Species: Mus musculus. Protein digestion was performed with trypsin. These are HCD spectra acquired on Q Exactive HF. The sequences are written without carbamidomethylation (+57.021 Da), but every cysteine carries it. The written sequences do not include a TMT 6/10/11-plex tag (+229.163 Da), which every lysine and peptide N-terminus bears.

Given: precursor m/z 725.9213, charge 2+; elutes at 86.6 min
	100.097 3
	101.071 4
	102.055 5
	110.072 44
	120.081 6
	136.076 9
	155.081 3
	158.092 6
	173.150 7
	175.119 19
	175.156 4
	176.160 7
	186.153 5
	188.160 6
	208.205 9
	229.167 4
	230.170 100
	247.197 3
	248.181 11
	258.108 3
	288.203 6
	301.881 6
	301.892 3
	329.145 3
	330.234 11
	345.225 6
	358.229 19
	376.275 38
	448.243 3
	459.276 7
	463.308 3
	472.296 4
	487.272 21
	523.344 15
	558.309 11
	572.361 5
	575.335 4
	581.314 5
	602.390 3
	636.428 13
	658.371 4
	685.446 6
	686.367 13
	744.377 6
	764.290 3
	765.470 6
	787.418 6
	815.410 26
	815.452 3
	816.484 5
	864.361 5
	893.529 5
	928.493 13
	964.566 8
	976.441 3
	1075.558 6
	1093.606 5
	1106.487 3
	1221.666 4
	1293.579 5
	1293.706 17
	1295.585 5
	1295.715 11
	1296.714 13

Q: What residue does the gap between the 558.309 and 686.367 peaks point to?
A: The gap amounts to 128.058; the matching residue is glutamine (Q) at residue mass 128.059.

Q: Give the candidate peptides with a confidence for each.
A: QEAQELFK
Match confidence: 99%

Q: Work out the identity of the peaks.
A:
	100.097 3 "n/a"
	101.071 4 "imm. Q"
	102.055 5 "imm. E"
	110.072 44 "n/a"
	120.081 6 "imm. F"
	136.076 9 "n/a"
	155.081 3 "n/a"
	158.092 6 "n/a"
	173.150 7 "n/a"
	175.119 19 "n/a"
	175.156 4 "n/a"
	176.160 7 "n/a"
	186.153 5 "n/a"
	188.160 6 "n/a"
	208.205 9 "n/a"
	229.167 4 "n/a"
	230.170 100 "whole tag"
	247.197 3 "n/a"
	248.181 11 "n/a"
	258.108 3 "n/a"
	288.203 6 "n/a"
	301.881 6 "n/a"
	301.892 3 "n/a"
	329.145 3 "int EAQ"
	330.234 11 "a1"
	345.225 6 "n/a"
	358.229 19 "b1"
	376.275 38 "y1"
	448.243 3 "n/a"
	459.276 7 "a2"
	463.308 3 "n/a"
	472.296 4 "n/a"
	487.272 21 "b2"
	523.344 15 "y2"
	558.309 11 "b3"
	572.361 5 "n/a"
	575.335 4 "n/a"
	581.314 5 "n/a"
	602.390 3 "n/a"
	636.428 13 "y3"
	658.371 4 "a4"
	685.446 6 "n/a"
	686.367 13 "b4"
	744.377 6 "n/a"
	764.290 3 "n/a"
	765.470 6 "y4"
	787.418 6 "a5"
	815.410 26 "b5"
	815.452 3 "n/a"
	816.484 5 "n/a"
	864.361 5 "n/a"
	893.529 5 "y5"
	928.493 13 "b6"
	964.566 8 "y6"
	976.441 3 "n/a"
	1075.558 6 "b7"
	1093.606 5 "y7"
	1106.487 3 "n/a"
	1221.666 4 "n/a"
	1293.579 5 "n/a"
	1293.706 17 "n/a"
	1295.585 5 "n/a"
	1295.715 11 "n/a"
	1296.714 13 "n/a"

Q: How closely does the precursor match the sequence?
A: The mass error is +3.3 ppm, as the calculated m/z is 725.9189.

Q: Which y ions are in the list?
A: y1, y2, y3, y4, y5, y6 and y7.

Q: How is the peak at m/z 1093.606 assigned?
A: The peak at m/z 1093.606 belongs to y7, i.e. the last 7 residues (EAQELFK), charge 1+.

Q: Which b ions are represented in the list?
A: b1, b2, b3, b4, b5, b6 and b7.